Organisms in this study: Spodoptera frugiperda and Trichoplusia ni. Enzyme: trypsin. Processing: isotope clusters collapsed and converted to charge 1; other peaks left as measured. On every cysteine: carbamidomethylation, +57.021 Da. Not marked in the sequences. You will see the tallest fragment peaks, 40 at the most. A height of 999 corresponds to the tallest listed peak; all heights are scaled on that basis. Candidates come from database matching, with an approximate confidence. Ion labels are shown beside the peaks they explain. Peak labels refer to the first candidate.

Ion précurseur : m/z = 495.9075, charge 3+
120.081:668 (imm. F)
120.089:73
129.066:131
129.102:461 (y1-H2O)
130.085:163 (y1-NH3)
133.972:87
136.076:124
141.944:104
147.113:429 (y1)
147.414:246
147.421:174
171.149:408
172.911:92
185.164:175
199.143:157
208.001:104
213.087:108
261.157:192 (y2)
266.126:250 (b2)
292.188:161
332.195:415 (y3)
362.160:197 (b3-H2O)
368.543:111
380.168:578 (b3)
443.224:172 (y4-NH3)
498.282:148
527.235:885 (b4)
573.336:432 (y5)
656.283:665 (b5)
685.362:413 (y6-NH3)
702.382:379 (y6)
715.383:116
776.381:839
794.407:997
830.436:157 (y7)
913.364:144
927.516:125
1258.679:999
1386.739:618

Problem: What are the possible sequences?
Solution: HQNFEQELQANK
Reliability: very high, 99%
Close rivals: none found

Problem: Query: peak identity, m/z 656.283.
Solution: The m/z 656.283 peak is b5, meaning the first 5 residues (HQNFE), charge 1+.

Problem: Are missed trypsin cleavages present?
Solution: None.